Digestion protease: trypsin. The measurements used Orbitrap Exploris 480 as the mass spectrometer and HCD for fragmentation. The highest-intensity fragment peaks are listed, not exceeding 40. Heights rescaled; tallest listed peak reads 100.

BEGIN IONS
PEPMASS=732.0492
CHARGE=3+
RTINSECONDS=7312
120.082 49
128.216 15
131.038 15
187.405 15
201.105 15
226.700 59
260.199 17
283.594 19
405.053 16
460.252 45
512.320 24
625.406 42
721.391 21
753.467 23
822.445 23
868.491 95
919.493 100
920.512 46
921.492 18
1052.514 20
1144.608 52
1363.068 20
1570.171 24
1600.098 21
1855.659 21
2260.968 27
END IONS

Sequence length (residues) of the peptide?
18 residues in total.

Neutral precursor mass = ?
Neutral mass = 3 × (m/z − 1.00728) = 2193.126 Da.

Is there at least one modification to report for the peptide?
Yes. Mods: carbamidomethylation on C14.

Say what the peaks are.
y(8)	919.493
b(7)	868.491
b(9)	1144.608
F immonium	120.082
y(8)^2+	460.252
b(5)	625.406
b(4)	512.320
b(6)	753.467
y(7)	822.445
y(6)	721.391
y(2)	260.199

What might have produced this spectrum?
{"RIELIQDFEMPTVC[Carbamidomethyl]TTIK": "99%"}

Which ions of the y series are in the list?
y2, y6, y7 and y8.

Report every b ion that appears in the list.
b4, b5, b6, b7 and b9.

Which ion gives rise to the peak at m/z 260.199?
The peak at m/z 260.199 belongs to y(2), i.e. the last 2 residues (IK), charge 1+.

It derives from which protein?
Nucleolar protein 10 (NOL10, Q9BSC4), residues 42 to 59.